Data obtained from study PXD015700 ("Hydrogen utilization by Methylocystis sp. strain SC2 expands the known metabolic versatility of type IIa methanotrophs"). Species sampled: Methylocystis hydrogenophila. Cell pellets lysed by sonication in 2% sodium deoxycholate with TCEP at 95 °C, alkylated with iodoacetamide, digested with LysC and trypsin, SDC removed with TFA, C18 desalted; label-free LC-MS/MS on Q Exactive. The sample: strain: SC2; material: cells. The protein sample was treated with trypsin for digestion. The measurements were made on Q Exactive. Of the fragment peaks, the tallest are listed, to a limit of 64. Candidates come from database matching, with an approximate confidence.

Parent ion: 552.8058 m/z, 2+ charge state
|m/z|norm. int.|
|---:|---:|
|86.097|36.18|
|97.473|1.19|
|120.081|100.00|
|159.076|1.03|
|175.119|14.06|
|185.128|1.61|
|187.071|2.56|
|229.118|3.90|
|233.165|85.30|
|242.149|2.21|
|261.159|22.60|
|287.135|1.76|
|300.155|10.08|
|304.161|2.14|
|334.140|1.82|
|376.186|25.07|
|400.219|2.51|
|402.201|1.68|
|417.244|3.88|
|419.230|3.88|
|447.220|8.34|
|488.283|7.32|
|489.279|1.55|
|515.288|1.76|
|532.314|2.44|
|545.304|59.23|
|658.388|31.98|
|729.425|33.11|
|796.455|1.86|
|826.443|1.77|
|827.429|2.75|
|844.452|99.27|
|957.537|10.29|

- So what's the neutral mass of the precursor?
  1103.597 Da, which is the difference m/z − 1.00728 multiplied by 2.

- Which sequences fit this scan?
  FLDALGALER
Confidence in the match: 0.99
Other contenders: -

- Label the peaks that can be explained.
  - imm L/I, 86.097
- imm F, 120.081
- int(DA-CO), 159.076
- y1, 175.119
- int(AL), 185.128
- int(DA), 187.071
- int(LD), 229.118
- a2, 233.165
- int(ALG), 242.149
- b2, 261.159
- y2-NH3, 287.135
- int(LDA), 300.155
- y2, 304.161
- b3, 376.186
- y3-NH3, 400.219
- y3, 417.244
- a4, 419.230
- b4, 447.220
- y4, 488.283
- y5, 545.304
- y6, 658.388
- y7, 729.425
- y8-H2O, 826.443
- y8-NH3, 827.429
- y8, 844.452
- y9, 957.537